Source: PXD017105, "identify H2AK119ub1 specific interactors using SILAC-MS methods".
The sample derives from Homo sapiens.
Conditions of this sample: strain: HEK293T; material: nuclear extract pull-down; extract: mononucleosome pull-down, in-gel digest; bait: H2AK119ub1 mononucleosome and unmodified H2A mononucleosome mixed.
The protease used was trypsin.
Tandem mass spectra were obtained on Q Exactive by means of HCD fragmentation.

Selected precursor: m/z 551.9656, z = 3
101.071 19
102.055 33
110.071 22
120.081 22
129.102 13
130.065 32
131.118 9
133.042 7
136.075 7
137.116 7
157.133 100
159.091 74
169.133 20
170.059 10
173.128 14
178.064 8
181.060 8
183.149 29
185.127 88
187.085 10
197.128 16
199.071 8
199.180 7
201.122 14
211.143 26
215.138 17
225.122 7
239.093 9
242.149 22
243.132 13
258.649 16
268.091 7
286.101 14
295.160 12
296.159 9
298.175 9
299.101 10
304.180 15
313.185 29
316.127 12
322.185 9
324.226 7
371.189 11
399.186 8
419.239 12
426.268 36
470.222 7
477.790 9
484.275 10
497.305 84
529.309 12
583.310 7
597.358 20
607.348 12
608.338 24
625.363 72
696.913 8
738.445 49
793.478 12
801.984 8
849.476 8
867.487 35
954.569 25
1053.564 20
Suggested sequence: ALESSLWELQALQR[+10.0083]
How sure: 99%
Calculated mass: 1652.8761 Da | Precursor error: -0.7 ppm | Bonds covered: 8 of 13 | Protein match: Nucleolar complex protein 4 homolog (NOC4L, Q9BVI4) | Location: 430-443 | Measured neutral mass: 1652.875 Da | Residues whose order the peaks leave open: A1-L2, E3-L6, Q13-R14
Fragment assignments: 101.071 = imm Q, 102.055 = imm E, 157.133 = a2, 159.091 = imm W, 173.128 = internal SL-CO, 185.127 = b2, 201.122 = internal SL, 215.138 = internal LE-CO, 225.122 = internal LE-H2O, 242.149 = internal LQ, 243.132 = internal LE, 296.159 = b3-H2O, 313.185 = y2, 316.127 = internal WE, 371.189 = internal ELQ, 426.268 = y3, 470.222 = b5-H2O, 497.305 = y4, 583.310 = b6-H2O, 608.338 = y5-NH3, 625.363 = y5, 738.445 = y6, 849.476 = y7-H2O, 867.487 = y7, 1053.564 = y8